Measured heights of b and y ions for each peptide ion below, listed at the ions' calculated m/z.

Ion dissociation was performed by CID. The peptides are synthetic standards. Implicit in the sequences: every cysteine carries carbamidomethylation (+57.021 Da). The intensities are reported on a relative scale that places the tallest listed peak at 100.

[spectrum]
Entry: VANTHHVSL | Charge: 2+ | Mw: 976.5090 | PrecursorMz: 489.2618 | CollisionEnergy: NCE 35
#mass/charge  RelativeIntensity %  annotation
171.113  6  b2
219.134  31  y2
285.156  2  b3
318.202  4  y3
330.664  4  b6++
380.198  34  b7++
386.203  4  b4
404.209  38  y7++
423.714  100  b8++
439.728  33  y8++
455.261  8  y4
523.262  6  b5
592.320  10  y5
660.321  25  b6
693.368  9  y6
759.390  49  b7
807.411  24  y7
846.422  2  b8
878.448  4  y8

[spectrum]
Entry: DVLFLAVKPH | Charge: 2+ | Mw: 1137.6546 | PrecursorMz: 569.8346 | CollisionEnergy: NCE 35
#mass/charge  RelativeIntensity %  annotation
215.103  23  b2
253.130  27  y2
328.187  42  b3
332.711  5  y6++
381.224  28  y3
406.245  18  y7++
443.773  3  b8++
462.787  49  y8++
475.255  33  b4
480.293  40  y4
492.300  1  b9++
512.321  10  y9++
551.330  100  y5
588.339  14  b5
659.376  26  b6
664.414  80  y6
758.445  25  b7
811.482  52  y7
886.540  3  b8
924.567  10  y8
983.592  4  b9

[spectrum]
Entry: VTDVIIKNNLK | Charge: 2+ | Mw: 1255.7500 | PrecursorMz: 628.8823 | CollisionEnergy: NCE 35
#mass/charge  RelativeIntensity %  annotation
201.123  10  b2
260.197  3  y2
316.150  25  b3
365.235  4  y6++
374.240  4  y3
385.245  12  b7++
415.219  23  b4
421.777  7  y7++
442.266  10  b8++
471.311  37  y8++
488.283  36  y4
499.287  7  b9++
528.303  100  b5
555.830  12  b10++
579.348  56  y10++
616.378  44  y5
641.387  8  b6
729.462  74  y6
769.482  8  b7
842.546  84  y7
883.525  7  b8
941.614  12  y8
997.568  8  b9
1056.641  26  y9
1110.652  10  b10
1157.689  3  y10

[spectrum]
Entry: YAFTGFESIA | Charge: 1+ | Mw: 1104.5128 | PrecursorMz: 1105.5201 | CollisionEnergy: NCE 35
#mass/charge  RelativeIntensity %  annotation
623.304  1  y6
687.314  9  b6
724.351  7  y7
816.356  24  b7
871.420  12  y8
903.388  25  b8
1016.472  100  b9